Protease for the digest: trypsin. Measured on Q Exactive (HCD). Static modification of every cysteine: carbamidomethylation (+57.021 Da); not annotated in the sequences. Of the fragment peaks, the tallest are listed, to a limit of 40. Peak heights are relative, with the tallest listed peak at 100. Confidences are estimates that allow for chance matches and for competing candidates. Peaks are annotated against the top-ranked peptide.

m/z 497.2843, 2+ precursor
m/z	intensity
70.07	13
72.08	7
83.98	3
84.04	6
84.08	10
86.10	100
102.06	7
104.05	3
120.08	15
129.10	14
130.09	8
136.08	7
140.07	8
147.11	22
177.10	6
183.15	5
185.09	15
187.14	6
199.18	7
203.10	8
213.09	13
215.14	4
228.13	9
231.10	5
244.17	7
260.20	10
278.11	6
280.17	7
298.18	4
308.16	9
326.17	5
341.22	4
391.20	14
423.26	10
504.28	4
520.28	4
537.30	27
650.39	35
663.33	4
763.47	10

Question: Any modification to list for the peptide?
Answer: None to report.

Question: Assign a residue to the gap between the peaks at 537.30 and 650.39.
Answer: The gap comes to 113.09. The residue that fits is leucine or isoleucine (L/I), residue mass 113.08.

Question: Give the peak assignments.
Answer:
86.10: imm L/I
650.39: y5+
537.30: y4+
147.11: y1+
129.10: y1-H2O+
391.20: int LNY
213.09: b2-H2O+
260.20: y2+
423.26: y3+
763.47: y6+
84.08: imm K-NH3
228.13: int LN
130.09: y1-NH3+
203.10: a2+
136.08: imm Y
102.06: a1+
187.14: int TI-CO
84.04: imm E-H2O
278.11: int NY
231.10: b2+
326.17: b3-H2O+
520.28: y4-NH3+
341.22: int ILN
215.14: int TI
504.28: int ILNY

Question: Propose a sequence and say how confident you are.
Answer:
1. ETILNYLK | 99%

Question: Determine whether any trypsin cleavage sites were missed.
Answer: None were missed.

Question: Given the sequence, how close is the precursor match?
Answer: The error is -0.2 ppm, given a calculated m/z of 497.2844.